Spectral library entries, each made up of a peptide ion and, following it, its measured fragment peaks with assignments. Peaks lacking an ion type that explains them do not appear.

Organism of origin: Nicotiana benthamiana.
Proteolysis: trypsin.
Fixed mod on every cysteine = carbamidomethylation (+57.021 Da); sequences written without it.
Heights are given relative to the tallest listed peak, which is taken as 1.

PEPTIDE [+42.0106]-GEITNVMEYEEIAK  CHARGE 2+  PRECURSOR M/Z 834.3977
#1 314.1660, 0.318 a3
#2 342.1700, 0.323 b3
#3 424.1510, 0.433 internal MEY
#4 425.1970, 0.718 b4-H2O
#5 589.3160, 0.375 y5
#6 656.3270, 0.425 b6
#7 881.4360, 0.212 y7
#8 916.4000, 0.282 b8
#9 1012.4590, 1.000 y8
#10 1062.4420, 0.224 b9-NH3
#11 1111.5480, 0.253 y9
#12 1225.5720, 0.331 y10
#13 1309.5959, 0.310 y11-NH3
#14 1326.6121, 0.253 y11
#15 1568.7770, 0.167 y13
Reliability: 99%